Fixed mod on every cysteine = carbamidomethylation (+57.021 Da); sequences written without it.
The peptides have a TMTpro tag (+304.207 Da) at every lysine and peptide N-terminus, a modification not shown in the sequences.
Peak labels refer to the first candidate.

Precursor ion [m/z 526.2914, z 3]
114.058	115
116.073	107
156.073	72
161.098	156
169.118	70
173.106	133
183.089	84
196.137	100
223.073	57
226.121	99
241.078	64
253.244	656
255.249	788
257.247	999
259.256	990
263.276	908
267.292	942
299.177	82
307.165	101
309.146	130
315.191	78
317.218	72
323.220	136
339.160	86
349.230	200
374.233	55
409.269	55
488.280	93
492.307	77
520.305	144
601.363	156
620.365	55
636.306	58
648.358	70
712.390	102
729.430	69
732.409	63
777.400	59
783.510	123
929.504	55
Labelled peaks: y4 at 488.280, a2 at 492.307, b2 at 520.305, y5 at 601.363, a3 at 620.365, b3 at 648.358, y6-NH3 at 712.390, y6 at 729.430, b4 at 777.400, y8 at 929.504
Match: SQQEAQLLAER 90%
Modified residues: only the fixed ones; Molecular formula: C60[13C]7H114N18[15N]2O23; Precursor error: -1.1 ppm; Share of listed intensity explained: 10%; Cleavages seen: 6 of 10; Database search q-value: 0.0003

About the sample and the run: Species of origin: Cricetulus griseus. Sample conditions: run type: fraction series; strain: CHO-K1 GS; material: cells; extract: tryptic peptides, high pH reversed-phase fraction; fraction: fraction 1. Digest: trypsin. What were the spectra measured on? timsTOF Pro.